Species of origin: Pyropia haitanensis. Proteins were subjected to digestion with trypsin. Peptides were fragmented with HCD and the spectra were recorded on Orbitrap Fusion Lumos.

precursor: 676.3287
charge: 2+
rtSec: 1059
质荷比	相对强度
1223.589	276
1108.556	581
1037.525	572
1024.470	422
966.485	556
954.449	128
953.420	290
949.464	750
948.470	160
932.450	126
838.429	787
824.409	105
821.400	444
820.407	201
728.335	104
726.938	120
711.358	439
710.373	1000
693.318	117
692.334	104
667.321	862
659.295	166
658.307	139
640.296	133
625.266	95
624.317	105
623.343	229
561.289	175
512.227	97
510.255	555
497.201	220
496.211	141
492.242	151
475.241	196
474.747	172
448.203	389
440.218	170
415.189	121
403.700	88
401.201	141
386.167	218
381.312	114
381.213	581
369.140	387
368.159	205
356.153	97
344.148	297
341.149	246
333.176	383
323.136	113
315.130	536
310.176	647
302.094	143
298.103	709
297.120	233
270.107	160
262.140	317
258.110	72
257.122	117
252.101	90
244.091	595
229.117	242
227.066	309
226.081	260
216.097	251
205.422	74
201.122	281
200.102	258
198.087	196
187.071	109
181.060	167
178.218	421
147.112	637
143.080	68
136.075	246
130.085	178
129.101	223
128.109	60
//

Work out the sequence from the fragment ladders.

Given a precursor m/z of 676.3287 and a charge of 2+, the neutral mass equals 1350.643 Da.

y ions: C-terminus first, starting mass water plus a proton (19.018):
y1 147.112: +128.094 = K
y2 310.176: +163.064 = Y
y3 381.213: +71.037 = A
y4 510.255: +129.042 = E
y5 623.343: +113.088 = L/I
y6 710.373: +87.030 = S
y7 838.429: +128.056 = Q
y8 966.485: +128.056 = Q
y9 1037.525: +71.040 = A
y10 1108.556: +71.031 = A
y11 1223.589: +115.033 = D
Whole peptide (MH+) minus the last y ion: 128.06 = Q

Reading the b ions from the N-terminus, with a proton (1.007) as the start:
b2 244.091: +243.084 = maybe D + Q, or E + N, or G + W; order not shown
b3 315.130: +71.039 = A
b4 386.167: +71.037 = A

The match is QDAAQQSLEAYK (calculated mass 1350.642 Da). Note that the steps do not separate L from I.

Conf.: 0.99
Explained peaks: y1+ (147.112), y2+ (310.176), y3+ (381.213), y4+ (510.255), y5+ (623.343), y6+ (710.373), y7+ (838.429), y8+ (966.485), y9+ (1037.525), y10+ (1108.556), y11+ (1223.589), b2+ (244.091), b3+ (315.130), b4+ (386.167), y1-H2O+ (129.101), y1-NH3+ (130.085), y4-H2O+ (492.242), y7-H2O+ (820.407), y7-NH3+ (821.400), y8-H2O+ (948.470), y8-NH3+ (949.464), y8-H2O++ (474.747), y8-NH3++ (475.241), b2-H2O+ (226.081), b2-NH3+ (227.066), b3-H2O+ (297.120), b3-NH3+ (298.103), b4-H2O+ (368.159), b4-NH3+ (369.140), b5-H2O+ (496.211), b5-NH3+ (497.201), b6-NH3+ (625.266), b9-H2O+ (953.420), b10-H2O+ (1024.470), a2+ (216.097), parent-H2O++ (667.321), internal-AA (143.080), internal-DA (187.071), internal-AQ (200.102), internal-SL (201.122), internal-QQ (257.122), internal-DAA (258.110), internal-SLEA (401.201), immonium Y (136.075)